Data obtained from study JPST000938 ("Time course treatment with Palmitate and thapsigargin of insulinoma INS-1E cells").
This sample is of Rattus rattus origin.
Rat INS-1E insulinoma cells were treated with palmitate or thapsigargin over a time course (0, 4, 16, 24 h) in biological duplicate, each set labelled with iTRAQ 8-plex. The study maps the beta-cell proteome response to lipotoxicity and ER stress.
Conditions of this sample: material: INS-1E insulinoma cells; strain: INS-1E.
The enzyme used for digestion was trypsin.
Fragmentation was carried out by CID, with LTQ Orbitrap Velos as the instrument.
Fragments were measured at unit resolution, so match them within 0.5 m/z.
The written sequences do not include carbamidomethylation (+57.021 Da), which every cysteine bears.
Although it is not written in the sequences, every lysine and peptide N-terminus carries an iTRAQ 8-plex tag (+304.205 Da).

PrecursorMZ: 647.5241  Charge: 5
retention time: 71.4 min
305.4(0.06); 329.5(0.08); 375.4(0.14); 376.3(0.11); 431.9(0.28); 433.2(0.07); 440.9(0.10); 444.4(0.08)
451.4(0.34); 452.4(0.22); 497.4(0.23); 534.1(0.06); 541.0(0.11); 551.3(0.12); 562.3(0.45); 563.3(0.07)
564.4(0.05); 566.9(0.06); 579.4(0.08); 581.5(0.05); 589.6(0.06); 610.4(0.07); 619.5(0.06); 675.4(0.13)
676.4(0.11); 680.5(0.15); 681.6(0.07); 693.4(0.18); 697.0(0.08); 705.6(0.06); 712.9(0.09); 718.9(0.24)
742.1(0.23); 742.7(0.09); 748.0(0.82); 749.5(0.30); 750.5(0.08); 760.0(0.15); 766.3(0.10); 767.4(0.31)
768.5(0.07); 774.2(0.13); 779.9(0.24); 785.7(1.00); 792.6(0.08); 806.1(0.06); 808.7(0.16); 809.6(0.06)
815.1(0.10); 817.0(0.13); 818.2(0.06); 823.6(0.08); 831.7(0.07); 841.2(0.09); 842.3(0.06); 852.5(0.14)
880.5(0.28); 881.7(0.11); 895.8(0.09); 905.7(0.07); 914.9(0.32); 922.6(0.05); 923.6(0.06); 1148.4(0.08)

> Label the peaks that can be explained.
y1 +K (451.4); y2 +Q (579.4); y3 +N (693.4); y4 +V (792.6); y15³⁺ (718.9); y16³⁺ +S (748.0); y17³⁺ +L (785.7); b2 +FV (551.3); b3 +E (680.5); b4 +S (767.4); b5 +I (880.5); b5²⁺ (440.9); b7²⁺ +LS (541.0); b17²⁺ (1148.4); y3-H2O (675.4); y5-NH3 (922.6); b4-H2O (749.5); a5 or y19³⁺ (852.5); b3 M+1 (681.6); b4-H2O M+1 (750.5); b4 M+1 (768.5); b5 M+1 (881.7)

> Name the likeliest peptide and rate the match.
FVESILSNNTTDDHCQEFVNQK, probability 99%

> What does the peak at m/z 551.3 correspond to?
The peak at m/z 551.3 belongs to b2, i.e. the first 2 residues (FV), charge 1+.

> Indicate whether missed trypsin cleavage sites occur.
No site was missed.

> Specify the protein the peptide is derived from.
E3 ubiquitin-protein ligase HUWE1 (Huwe1, P51593, Rattus norvegicus), residues 852 to 873; number of other genes with the same peptide: 1.